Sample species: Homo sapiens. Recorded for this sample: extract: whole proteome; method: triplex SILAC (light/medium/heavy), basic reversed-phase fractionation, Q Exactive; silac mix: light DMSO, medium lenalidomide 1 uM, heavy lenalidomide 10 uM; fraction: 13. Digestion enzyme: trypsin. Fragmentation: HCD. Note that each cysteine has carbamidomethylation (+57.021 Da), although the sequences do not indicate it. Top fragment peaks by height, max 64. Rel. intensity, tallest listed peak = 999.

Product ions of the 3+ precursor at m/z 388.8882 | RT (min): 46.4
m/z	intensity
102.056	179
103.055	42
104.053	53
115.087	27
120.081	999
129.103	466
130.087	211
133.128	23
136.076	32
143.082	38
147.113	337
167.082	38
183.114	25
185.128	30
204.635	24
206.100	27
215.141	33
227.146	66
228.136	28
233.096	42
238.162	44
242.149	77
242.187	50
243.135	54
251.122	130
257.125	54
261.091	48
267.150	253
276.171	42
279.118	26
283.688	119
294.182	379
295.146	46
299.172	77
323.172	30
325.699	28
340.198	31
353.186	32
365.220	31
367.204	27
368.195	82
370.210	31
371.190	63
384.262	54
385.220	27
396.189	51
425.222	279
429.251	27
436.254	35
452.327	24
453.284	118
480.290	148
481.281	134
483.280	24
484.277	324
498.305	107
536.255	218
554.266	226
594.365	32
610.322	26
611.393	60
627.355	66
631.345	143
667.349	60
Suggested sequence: LKAANLEMFK
Confidence in the match: almost certain, 99%
PTMs: none
Molecular formula: C53H89N13O14S
Calculated monoisotopic mass: 1163.6373 Da
Error: +4.7 ppm
Share of listed intensity explained: 70%
Bonds covered: 7 of 9
Protein match: Transcriptional repressor p66-beta (GATAD2B, Q8WXI9)
Species: Homo sapiens
Order taken from the database: L1-K2
Marked peaks:
102.056	179	imm E
103.055	42	none
104.053	53	imm M
115.087	27	int AA-CO
120.081	999	imm F
129.103	466	y1-H2O+
130.087	211	y1-NH3+
133.128	23	none
136.076	32	none
143.082	38	int AA
147.113	337	y1+
167.082	38	none
183.114	25	none
185.128	30	none
204.635	24	none
206.100	27	none
215.141	33	int LE-CO
227.146	66	none
228.136	28	int NL
233.096	42	int EM-CO
238.162	44	none
242.149	77	none
242.187	50	b2+
243.135	54	int LE
251.122	130	int MF-CO
257.125	54	int AAN
261.091	48	int EM
267.150	253	none
276.171	42	y2-H2O+
279.118	26	int MF
283.688	119	none
294.182	379	y2+
295.146	46	none
299.172	77	int ANL
323.172	30	none
325.699	28	none
340.198	31	none
353.186	32	none
365.220	31	none
367.204	27	none
368.195	82	none
370.210	31	int AANL
371.190	63	none
384.262	54	b4+
385.220	27	int KAAN
396.189	51	none
425.222	279	y3+
429.251	27	none
436.254	35	none
452.327	24	none
453.284	118	none
480.290	148	b5-H2O+
481.281	134	b5-NH3+
483.280	24	none
484.277	324	none
498.305	107	b5+
536.255	218	y4-H2O+
554.266	226	y4+
594.365	32	b6-NH3+
610.322	26	none
611.393	60	b6+
627.355	66	none
631.345	143	none
667.349	60	y5+